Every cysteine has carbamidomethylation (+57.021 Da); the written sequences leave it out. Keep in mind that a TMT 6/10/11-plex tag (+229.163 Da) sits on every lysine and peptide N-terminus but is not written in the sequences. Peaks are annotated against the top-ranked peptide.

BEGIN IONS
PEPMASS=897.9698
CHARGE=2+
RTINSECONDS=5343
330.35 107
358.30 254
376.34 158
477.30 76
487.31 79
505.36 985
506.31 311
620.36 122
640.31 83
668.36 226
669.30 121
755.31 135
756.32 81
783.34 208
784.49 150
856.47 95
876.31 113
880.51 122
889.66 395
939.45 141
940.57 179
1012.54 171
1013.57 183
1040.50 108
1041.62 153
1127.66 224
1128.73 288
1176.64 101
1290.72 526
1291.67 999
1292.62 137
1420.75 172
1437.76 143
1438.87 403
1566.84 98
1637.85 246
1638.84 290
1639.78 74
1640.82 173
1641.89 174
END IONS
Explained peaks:
m/z 505.36: y2 or b2
m/z 1290.72: y9
m/z 358.30: b1
m/z 668.36: b3
m/z 1127.66: y8
m/z 783.34: y4
m/z 1420.75: y10-NH3
m/z 1012.54: b7
m/z 376.34: y1
m/z 1437.76: y10
m/z 939.45: y6
m/z 755.31: b4
m/z 620.36: y3
m/z 669.30: b3 13C
m/z 1040.50: y7
m/z 330.35: a1
m/z 856.47: b5
m/z 640.31: a3
m/z 756.32: b4 13C
m/z 487.31: b2-H2O
m/z 477.30: a2
Interpretation: QFYSTGVYDEK
Assignment confidence: high
Other contenders: none found
PTMs: only the fixed ones
Molecular formula: C77[13C]8H125N15[15N]2O25
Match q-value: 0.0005
Source protein: Cysteine proteinase 3 (PAPYR_4422, A0ABQ8UKC4)
Taxon: Paratrimastix pyriformis
Specificity: one end was not made by the enzyme
Residues the ladder does not order: G6-V7, D9-E10

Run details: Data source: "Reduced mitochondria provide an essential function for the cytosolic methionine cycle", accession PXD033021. Sample: Paratrimastix pyriformis. Sample details: material: cells; tmt channels: differential centrifugation subcellular fractions (LOPIT). The peptides come from proteins digested with trypsin. The instrument was Orbitrap Fusion, and the fragmentation method was CID. Fragments were measured at unit resolution, so match them within 0.5 m/z.